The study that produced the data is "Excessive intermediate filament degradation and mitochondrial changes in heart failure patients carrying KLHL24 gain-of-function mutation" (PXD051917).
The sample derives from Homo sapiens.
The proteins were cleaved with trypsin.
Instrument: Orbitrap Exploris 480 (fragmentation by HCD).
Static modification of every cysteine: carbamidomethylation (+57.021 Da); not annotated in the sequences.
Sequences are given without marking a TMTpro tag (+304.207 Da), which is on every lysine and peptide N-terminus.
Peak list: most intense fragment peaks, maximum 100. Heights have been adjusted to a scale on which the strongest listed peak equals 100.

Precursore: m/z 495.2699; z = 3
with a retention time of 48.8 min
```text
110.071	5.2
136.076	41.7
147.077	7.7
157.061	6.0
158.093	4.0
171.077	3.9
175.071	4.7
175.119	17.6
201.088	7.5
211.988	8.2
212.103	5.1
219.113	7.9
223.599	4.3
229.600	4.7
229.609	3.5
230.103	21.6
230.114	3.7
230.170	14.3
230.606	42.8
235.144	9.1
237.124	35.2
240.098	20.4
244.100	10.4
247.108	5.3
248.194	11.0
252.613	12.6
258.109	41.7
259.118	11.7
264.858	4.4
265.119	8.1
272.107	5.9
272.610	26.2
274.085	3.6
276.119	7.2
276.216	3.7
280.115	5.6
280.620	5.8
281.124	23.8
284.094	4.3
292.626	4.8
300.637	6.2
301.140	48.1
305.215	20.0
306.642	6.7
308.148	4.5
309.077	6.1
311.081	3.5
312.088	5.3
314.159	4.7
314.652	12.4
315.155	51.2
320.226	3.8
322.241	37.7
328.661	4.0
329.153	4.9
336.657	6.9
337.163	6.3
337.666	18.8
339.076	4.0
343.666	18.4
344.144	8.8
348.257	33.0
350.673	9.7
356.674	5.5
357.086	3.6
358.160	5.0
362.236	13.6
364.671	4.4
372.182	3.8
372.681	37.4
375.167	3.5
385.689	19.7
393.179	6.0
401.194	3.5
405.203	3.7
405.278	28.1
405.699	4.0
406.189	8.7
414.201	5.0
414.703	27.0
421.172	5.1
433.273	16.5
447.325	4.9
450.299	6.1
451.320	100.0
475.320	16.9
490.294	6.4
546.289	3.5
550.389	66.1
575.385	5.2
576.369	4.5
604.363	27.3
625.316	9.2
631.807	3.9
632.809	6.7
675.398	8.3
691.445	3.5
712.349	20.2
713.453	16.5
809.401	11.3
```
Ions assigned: 175.119 = y1 | 625.316 = y5 | 712.349 = y6 | 356.674 = y6(2+) | 809.401 = y7 | 405.203 = y7(2+) | 337.163 = y9(3+) | 362.236 = b1 | 475.320 = b2 | 604.363 = b3 | 675.398 = b4 | 158.093 = y1-NH3 | 447.325 = a2 | 576.369 = a3 | 110.071 = imm(H) | 305.215 = tag ion
Candidates: {"GLEAPSGQQHR": "90%"}
Mods: only the fixed ones; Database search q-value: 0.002; Protein's organism: Homo sapiens; Measured neutral mass: 1482.788 Da